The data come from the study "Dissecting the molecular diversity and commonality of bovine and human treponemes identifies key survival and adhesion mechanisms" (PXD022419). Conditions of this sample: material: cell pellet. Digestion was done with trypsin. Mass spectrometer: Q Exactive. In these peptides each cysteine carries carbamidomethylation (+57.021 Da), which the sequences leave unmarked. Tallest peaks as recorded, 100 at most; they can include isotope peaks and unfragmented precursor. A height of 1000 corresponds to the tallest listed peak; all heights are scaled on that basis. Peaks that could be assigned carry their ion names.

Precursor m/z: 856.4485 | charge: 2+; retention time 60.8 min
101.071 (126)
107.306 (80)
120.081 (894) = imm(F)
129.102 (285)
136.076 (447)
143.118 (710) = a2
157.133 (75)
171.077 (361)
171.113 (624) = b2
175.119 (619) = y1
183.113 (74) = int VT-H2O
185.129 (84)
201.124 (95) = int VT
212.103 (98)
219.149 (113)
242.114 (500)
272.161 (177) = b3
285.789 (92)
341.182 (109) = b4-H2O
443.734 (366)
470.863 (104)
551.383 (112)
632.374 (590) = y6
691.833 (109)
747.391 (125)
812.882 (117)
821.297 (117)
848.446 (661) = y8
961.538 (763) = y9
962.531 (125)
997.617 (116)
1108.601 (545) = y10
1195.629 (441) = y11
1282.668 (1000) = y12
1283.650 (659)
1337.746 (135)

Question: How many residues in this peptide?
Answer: Length: 17 residues.

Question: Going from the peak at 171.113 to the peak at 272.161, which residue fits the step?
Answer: The match is threonine (T): gap 101.048, residue mass 101.048.

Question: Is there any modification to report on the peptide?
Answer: No modification to report.

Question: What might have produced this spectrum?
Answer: AVTSASSFITDTVSAVR, probability 0.99

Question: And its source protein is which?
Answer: Cell shape-determining protein MreC (mreC, A0A0B7GW27, Treponema phagedenis), residues 52 to 68.

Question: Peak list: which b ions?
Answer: b2 and b3.

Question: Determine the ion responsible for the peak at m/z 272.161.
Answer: That's b3 at m/z 272.161, in other words the first 3 residues (AVT), charge 1+.